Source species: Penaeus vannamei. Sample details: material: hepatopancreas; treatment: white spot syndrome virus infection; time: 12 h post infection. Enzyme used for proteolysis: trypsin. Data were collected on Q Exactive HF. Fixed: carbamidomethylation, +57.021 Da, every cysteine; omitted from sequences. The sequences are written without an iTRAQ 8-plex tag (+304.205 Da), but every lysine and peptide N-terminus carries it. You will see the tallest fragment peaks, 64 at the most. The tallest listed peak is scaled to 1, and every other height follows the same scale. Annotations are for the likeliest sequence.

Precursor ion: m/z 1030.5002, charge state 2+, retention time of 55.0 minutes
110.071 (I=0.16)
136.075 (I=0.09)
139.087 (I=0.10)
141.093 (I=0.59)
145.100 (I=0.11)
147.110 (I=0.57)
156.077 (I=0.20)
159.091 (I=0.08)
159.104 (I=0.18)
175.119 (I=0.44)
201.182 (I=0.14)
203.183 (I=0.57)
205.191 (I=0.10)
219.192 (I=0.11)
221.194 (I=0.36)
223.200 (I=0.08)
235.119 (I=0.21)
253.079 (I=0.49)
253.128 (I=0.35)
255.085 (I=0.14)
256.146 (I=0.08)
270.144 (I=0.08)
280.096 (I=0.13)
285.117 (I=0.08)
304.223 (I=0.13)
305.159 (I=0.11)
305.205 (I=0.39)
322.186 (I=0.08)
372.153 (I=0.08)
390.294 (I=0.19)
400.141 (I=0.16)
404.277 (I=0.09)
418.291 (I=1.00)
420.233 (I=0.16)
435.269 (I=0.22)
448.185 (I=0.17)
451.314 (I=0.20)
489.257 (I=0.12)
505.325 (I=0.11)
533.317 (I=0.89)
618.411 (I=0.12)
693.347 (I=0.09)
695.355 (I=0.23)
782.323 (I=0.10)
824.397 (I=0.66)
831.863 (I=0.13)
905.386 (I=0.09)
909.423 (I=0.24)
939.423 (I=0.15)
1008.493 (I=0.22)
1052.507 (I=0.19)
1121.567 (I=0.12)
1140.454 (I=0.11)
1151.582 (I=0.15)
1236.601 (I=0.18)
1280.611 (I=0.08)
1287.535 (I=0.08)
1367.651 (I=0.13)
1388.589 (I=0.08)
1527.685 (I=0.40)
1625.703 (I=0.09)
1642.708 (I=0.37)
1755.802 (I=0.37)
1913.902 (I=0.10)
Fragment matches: 175.119 is y1 | 322.186 is y2 | 435.269 is y3 | 695.355 is y5 | 824.397 is y6 | 939.423 is y7 | 1052.507 is y8 | 1151.582 is y9 | 1280.611 is y10 | 1367.651 is y11 | 1527.685 is y12 | 1642.708 is y13 | 418.291 is b1 | 533.317 is b2 | 693.347 is b3 | 909.423 is b5 | 1008.493 is b6 | 1121.567 is b7 | 1236.601 is b8 | 1625.703 is b11 | 305.159 is y2-17 | 390.294 is a1 | 505.325 is a2
Ranked matches:
1. IDCSEVIDEMELFR | 0.99
Modified residues: only the fixed ones | Molecular formula: C81[13C]7H142N21[15N]O30S2 | Bonds covered: 12 of 13 | Organism: Penaeus vannamei | Residues whose order the peaks leave open: M10-E11